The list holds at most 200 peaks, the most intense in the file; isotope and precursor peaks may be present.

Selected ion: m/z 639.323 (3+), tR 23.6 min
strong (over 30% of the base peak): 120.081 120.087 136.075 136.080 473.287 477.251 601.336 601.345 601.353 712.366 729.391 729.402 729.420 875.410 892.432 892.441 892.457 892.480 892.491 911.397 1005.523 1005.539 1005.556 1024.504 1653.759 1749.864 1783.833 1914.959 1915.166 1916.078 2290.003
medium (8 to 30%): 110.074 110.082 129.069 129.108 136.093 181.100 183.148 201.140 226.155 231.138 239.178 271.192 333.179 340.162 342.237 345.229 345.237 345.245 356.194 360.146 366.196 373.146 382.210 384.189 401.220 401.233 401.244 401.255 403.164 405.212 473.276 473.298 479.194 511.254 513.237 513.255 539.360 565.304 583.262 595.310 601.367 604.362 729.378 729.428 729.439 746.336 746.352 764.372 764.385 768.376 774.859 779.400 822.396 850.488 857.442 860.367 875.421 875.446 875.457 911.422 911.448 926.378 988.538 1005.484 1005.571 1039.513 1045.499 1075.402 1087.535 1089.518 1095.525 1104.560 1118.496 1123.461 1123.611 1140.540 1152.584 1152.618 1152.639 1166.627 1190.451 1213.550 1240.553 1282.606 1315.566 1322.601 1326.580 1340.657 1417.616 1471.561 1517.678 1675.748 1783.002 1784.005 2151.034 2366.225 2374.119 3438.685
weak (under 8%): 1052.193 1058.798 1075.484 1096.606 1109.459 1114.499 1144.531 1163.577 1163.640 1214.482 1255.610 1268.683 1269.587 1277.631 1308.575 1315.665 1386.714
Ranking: {"AGQATTAYFLYQQQGRL": 0.90}
PTMs: none; Organism: Homo sapiens; Measured neutral mass: 1914.947 Da; Order taken from the database: A1-T6, G15-L17
What each peak is: 729.402 -> y6, 892.457 -> y7, 120.081 -> immonium F, 1005.556 -> y8, 136.075 -> immonium Y, 1024.504 -> b10, 473.287 -> y4, 712.366 -> y6-NH3, 601.345 -> y5, 988.538 -> y8-NH3, 911.422 -> b9, 764.372 -> b8, 513.237 -> b6-NH3, 875.446 -> y7-NH3, 746.352 -> b8-H2O, 1152.618 -> y9, 405.212 -> internal LYQ, 345.229 -> y3, 136.093 -> y2-NH3++, 1315.665 -> y10, 1386.714 -> y11

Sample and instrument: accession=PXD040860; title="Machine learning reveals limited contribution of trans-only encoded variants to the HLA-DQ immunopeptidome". The sample comes from Homo sapiens. The sample: run type: fraction series; strain: IHW09072; material: HLA-homozygous B lymphoblastoid cells; medium: RPMI with 15% fetal bovine serum and sodium pyruvate; extract: HLA-DQ-bound peptides (SPVL3 antibody affinity eluate); fraction: RP-HPLC fraction 23. The peptides were analyzed without enzymatic digestion. Recorded on TripleTOF 5600.